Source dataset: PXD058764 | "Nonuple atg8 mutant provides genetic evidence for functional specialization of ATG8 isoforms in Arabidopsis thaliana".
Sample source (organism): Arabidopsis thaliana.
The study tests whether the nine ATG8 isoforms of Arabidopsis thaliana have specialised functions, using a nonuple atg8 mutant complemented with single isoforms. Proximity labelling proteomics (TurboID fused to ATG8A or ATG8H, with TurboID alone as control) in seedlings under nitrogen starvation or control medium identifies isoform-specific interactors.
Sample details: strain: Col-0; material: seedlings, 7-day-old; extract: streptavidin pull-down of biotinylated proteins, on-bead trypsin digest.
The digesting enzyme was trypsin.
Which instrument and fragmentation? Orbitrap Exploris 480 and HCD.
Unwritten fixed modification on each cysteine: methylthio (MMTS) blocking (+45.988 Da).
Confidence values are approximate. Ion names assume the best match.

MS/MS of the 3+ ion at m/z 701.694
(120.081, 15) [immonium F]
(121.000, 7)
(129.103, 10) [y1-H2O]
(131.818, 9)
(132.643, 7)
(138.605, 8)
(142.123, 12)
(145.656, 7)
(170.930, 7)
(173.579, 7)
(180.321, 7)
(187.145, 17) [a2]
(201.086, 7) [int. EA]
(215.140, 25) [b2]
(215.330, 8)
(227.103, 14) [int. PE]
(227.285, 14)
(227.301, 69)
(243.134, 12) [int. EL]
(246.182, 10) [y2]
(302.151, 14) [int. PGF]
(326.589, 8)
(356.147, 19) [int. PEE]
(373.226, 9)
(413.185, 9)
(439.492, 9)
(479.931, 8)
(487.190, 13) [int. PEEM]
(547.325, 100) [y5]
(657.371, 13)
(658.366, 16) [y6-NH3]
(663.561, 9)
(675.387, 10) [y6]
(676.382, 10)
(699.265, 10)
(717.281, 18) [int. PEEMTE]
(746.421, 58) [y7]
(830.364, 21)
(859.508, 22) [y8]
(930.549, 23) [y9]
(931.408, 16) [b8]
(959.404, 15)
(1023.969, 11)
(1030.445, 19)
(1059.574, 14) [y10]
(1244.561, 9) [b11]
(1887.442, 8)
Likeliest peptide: LTPEEMTELEAIAQPGFVK
P(correct): 99%
Modifications: none; Elemental formula: C94H151N21O31S; Monoisotopic mass: 2102.0606 Da; Bond coverage: 9 of 18; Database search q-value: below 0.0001; Neutral mass: 2102.060 Da; Order not shown by the fragments: L1-T2, P3-E8, P15-F17, V18-K19